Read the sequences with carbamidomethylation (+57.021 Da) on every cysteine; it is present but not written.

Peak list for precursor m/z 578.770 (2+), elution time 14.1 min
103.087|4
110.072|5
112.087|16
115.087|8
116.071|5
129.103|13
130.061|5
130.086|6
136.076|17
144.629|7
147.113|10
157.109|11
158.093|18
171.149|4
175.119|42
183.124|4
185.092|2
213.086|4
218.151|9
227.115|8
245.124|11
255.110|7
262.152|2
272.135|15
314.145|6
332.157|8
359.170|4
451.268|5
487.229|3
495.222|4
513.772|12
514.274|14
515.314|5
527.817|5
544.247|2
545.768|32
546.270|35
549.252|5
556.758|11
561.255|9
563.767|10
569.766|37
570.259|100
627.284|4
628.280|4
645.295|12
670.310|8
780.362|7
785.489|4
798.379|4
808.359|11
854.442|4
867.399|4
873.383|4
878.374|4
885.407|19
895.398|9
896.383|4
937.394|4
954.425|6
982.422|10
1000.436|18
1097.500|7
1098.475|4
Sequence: RDSQGTYSSR
Match confidence: almost certain
Modifications: none
Molecular formula: C45H73N17O19
Monoisotopic mass: 1155.5269 Da
Bond coverage: 9 of 9
Protein's organism: Homo sapiens
Observed mass: 1155.525 Da
Order not fixed by the main ion series: none
Matched peaks: 112.087: imm. R-NH3, 136.076: imm. Y, 157.109: y1-H2O+, 158.093: y1-NH3+, 175.119: y1+, 245.124: y2-NH3+, 255.110: b2-NH3+, 262.152: y2+, 272.135: b2+, 314.145: b6-H2O++, 332.157: y3-NH3+, 359.170: b3+, 487.229: b4+, 495.222: y4-NH3+, 544.247: b5+, 569.766: precursor-H2O++, 570.259: precursor-NH3++, 627.284: b6-H2O+, 645.295: b6+, 670.310: y6+, 780.362: y7-H2O+, 798.379: y7+, 808.359: b7+, 867.399: y8-H2O+, 878.374: b8-NH3+, 885.407: y8+, 895.398: b8+, 954.425: a9+, 982.422: b9+, 1000.436: y9+

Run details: Sample organism: Homo sapiens. The sample: material: cells; extract: HLA class I bound peptides (immunoprecipitation); fraction: SCX fraction 2. Fragmentation type: HCD.